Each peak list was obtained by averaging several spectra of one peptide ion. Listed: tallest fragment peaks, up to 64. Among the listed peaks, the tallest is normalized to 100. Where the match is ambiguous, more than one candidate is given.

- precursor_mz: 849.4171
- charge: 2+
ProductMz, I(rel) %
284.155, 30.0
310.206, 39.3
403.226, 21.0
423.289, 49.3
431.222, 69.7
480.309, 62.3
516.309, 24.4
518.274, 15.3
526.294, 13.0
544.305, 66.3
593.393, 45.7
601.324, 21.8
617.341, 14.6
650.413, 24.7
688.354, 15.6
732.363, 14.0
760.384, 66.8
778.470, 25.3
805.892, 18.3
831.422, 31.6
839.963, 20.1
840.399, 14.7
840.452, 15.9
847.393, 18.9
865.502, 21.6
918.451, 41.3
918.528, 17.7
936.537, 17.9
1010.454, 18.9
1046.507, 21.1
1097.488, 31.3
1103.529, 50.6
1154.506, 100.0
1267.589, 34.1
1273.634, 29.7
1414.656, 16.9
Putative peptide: SPVFLGSYDDVEEIK
P(correct): 99%
Mods: none
Formula: C77H116N16O27
Theoretical neutral mass: 1696.8196 Da
Explained intensity: 49%
Order taken from the database: P2-V3, E12-K15
Marked peaks: 284.155 -> b3; 403.226 -> a4; 431.222 -> b4; 516.309 -> a5; 518.274 -> y4; 526.294 -> b5-H2O; 544.305 -> b5; 601.324 -> b6; 617.341 -> y5; 688.354 -> b7; 732.363 -> y6; 805.892 -> y14 2+; 840.399 -> prec-H2O 2+; 847.393 -> y7; 1010.454 -> y8; 1097.488 -> y9; 1154.506 -> y10; 1267.589 -> y11; 1414.656 -> y12

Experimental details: Organism of origin: Zea mays. Fragmentation: CID.